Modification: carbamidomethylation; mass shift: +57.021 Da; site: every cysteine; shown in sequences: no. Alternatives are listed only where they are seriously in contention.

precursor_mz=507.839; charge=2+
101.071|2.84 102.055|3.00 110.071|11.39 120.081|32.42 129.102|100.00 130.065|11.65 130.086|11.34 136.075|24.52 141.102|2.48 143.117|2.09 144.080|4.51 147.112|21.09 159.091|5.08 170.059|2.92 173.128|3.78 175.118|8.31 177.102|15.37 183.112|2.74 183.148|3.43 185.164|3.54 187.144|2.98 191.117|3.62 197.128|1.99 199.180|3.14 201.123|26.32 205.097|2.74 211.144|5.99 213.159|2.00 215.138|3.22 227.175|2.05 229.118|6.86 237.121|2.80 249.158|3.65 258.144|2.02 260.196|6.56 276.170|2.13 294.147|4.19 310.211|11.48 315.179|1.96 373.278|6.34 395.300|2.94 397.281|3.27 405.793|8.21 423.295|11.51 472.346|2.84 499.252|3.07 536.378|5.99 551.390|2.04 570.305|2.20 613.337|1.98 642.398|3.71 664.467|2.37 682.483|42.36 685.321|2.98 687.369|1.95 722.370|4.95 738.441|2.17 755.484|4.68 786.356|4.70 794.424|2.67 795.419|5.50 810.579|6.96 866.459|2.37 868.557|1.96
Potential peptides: {"GFKPLVLLK": "99%"}
PTMs: none | Intensity explained: 59% | Cleavages seen: 6 of 8 | Protein: X-ray repair cross-complementing protein 6 (XRCC6, P12956) | Residues: 349-357 | Organism: Homo sapiens | Measured neutral mass: 1013.663 Da
Labelled peaks:
| m/z | ion |
|---|---|
| 147.112 | y1 +K |
| 260.196 | y2 +L |
| 373.278 | y3 +L |
| 472.346 | y4 +V |
| 682.483 | y6 +PL |
| 810.579 | y7 +K |
| 405.793 | y7 2+ |
| 205.097 | b2 +GF |
| 642.398 | b6 |
| 755.484 | b7 +L |
| 868.557 | b8 +L |
| 129.102 | y1-H2O |
| 130.086 | y1-NH3 |
| 397.281 | y7-NH3 2+ |
| 315.179 | b3-H2O |
| 177.102 | a2 |
| 310.211 | internal-PLV |
| 423.295 | internal-PLVL |
| 536.378 | internal-PLVLL |
| 120.081 | immonium F |

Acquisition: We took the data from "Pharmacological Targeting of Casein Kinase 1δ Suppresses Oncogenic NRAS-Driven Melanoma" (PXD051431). Sample source (organism): Homo sapiens. The study asks how oncogenic NRAS Q61 mutants are stabilised in melanoma and identifies CK1δ and the deubiquitinase USP46 as regulators. Tandem affinity purification coupled to mass spectrometry was used to find interactors of FLAG-S-tagged NRAS Q61R and USP46, compared with an empty vector control, in melanoma cells. Conditions of this sample: material: cells; treatment: bait: FLAG-S-USP46; extract: tandem affinity purification (anti-FLAG then S-protein). Peptides were produced with trypsin as the protease. Instrument: Q Exactive (fragmentation by HCD).